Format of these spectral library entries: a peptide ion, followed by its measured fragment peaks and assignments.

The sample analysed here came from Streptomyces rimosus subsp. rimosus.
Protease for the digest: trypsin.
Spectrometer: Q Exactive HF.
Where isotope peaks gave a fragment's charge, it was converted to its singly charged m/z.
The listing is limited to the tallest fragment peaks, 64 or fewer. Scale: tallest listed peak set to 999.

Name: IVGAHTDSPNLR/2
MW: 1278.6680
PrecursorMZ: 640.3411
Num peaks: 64
102.056 327
110.072 999 imm(H)
112.087 151 imm(R-NH3)
129.103 985
130.086 223
133.043 111
136.076 227
147.113 372
155.082 198
173.092 108
175.120 805 y1
185.165 386 a2
191.078 155
191.097 132
200.140 481
213.160 105 b2
226.119 156
228.135 541 int VGA
231.099 256
235.120 109
241.082 171
244.166 134
246.127 177
248.162 113
258.145 132
266.125 126 int GAH
270.179 257 b3
276.159 134
288.203 99 y2
296.136 422
299.171 496
381.223 129
409.223 260
423.244 100
442.198 126
466.240 126
499.298 222 y4
525.256 167 y10-H2O^2
561.271 719
577.266 157
583.796 201 y11^2
584.289 200
586.335 283 y5
600.810 217
602.326 103
622.349 242
623.329 332
689.366 120
701.356 209 y6
715.408 301
802.408 658 y7
806.399 166
828.492 174
844.421 166
883.391 943
921.452 334 y8-H2O
939.467 634 y8
942.426 101
973.445 122
1037.523 102
1053.497 295
1067.526 892 y10
1214.634 124
1261.665 256
Certainty: almost certain, 99%